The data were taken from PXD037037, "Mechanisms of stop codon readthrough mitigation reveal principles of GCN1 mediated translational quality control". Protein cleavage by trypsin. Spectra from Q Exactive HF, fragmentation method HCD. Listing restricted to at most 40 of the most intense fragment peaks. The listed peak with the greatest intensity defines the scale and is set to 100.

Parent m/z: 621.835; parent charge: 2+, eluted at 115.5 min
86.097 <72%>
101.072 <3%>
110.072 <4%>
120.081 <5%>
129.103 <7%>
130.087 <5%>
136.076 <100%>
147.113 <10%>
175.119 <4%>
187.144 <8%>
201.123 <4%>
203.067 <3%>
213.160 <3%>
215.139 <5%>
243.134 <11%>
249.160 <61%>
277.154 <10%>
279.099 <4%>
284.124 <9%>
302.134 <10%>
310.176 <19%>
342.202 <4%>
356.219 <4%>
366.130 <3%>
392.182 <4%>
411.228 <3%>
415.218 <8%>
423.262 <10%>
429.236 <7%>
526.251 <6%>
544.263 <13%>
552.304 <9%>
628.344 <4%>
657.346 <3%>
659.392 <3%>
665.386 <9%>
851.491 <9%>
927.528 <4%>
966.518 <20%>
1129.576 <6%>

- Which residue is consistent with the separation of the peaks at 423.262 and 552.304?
  The residue matching the gap of 129.042 is glutamate (E), residue mass 129.043.

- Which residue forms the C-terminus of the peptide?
  Lysine, symbol K.

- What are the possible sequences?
  * LYDSVIEIYK	near certain

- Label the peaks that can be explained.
  136.076,imm Y
86.097,imm L/I
249.160,a2
966.518,y8
310.176,y2
243.134,IE internal
302.134,DSV internal
423.262,y3
147.113,y1
277.154,b2
552.304,y4
665.386,y5
851.491,y7
284.124,DSV-18 internal
415.218,DSVI internal
129.103,y1-18
429.236,SVIE internal
1129.576,y9
215.139,IE-28 internal
130.087,y1-17
356.219,IEI internal
392.182,b3
279.099,YD internal
342.202,VIE internal
213.160,VI internal
203.067,DS internal
366.130,YDS internal

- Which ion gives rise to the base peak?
  The m/z 136.076 peak is imm Y, meaning the immonium ion of tyrosine.

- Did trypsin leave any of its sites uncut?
  None present.